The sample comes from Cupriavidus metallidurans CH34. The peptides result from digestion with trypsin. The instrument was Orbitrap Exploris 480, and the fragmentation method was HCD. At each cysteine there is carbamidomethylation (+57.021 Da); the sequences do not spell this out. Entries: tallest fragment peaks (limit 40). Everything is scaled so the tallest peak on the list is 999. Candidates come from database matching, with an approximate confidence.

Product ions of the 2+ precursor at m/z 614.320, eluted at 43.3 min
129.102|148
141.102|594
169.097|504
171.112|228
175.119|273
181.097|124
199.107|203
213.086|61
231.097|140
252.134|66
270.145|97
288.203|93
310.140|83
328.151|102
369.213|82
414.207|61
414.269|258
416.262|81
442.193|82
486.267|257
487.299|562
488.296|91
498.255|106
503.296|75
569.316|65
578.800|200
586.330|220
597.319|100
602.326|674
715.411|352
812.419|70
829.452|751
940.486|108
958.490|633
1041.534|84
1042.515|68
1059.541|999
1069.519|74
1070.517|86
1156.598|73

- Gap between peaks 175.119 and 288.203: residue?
  gap=113.084; residue=leucine or isoleucine (L/I); residue mass=113.084

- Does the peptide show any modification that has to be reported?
  None to report.

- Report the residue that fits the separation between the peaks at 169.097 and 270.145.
  Peak-to-peak difference 101.048; matches threonine (T), residue mass 101.048.

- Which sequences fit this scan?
  APTENIDAQLR
Reliability: very strong

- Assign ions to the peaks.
  175.119 (y(1)), 288.203 (y(2)), 416.262 (y(3)), 487.299 (y(4)), 602.326 (y(5)), 715.411 (y(6)), 829.452 (y(7)), 958.490 (y(8)), 1059.541 (y(9)), 1156.598 (y(10)), 578.800 (y(10)²⁺), 169.097 (b(2)), 270.145 (b(3)), 812.419 (y(7)-NH3), 940.486 (y(8)-H2O), 1041.534 (y(9)-H2O), 1042.515 (y(9)-NH3), 252.134 (b(3)-H2O), 141.102 (a(2)), 171.112 (PT-CO internal), 181.097 (PT-H2O internal), 199.107 (PT internal), 213.086 (TE-H2O internal), 231.097 (TE internal), 310.140 (PTE-H2O internal), 328.151 (PTE internal), 442.193 (PTEN internal)

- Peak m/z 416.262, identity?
  The signal at m/z 416.262 is annotated y(3): the last 3 residues (QLR), charge 1+.

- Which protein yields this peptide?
  Transcriptional regulator, TetR family (ttk, Q1LS48), residues 202 to 212.

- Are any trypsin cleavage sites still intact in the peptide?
  No missed cleavages.